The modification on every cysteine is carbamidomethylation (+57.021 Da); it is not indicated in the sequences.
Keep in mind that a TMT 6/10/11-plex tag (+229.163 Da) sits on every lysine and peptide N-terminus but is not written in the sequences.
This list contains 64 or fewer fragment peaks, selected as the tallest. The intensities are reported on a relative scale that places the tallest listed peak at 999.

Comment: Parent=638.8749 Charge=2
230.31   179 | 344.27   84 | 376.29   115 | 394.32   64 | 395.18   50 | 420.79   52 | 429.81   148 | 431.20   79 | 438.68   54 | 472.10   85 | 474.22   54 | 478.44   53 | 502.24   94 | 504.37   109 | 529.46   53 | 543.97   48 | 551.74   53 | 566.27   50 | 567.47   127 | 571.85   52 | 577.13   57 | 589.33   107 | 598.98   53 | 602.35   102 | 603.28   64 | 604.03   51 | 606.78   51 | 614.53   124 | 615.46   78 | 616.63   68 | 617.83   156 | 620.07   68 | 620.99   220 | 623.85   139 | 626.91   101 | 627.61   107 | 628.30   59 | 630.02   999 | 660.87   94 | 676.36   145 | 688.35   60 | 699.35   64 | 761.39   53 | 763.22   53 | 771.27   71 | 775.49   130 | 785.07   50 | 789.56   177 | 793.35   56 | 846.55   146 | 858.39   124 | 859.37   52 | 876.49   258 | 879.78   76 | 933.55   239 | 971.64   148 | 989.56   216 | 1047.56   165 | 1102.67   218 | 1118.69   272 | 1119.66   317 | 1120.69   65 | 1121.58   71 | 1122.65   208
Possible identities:
1. NSASSLSLIR 99%
Calculated mass: 1275.7350 Da
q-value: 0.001
Measured neutral mass: 1275.735 Da
Order not fixed by the main ion series: none
Peak labels:
344.27 b(1)
431.20 b(2)
474.22 a(3)
502.24 b(3)
589.33 b(4)
630.02 precursor-H2O 2+
676.36 b(5)
775.49 y(7)
789.56 b(6)
846.55 y(8)
858.39 b(7)-H2O
876.49 b(7)
933.55 y(9)
971.64 b(8)-H2O
989.56 b(8)
1102.67 b(9)

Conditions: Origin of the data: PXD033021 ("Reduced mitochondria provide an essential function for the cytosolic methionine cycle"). Source organism: Paratrimastix pyriformis. Conditions of this sample: material: cells; tmt channels: differential centrifugation subcellular fractions (LOPIT). The enzyme used for digestion was trypsin. Fragmentation was carried out by CID, with Orbitrap Fusion as the instrument. Fragment tolerance: 0.5 m/z.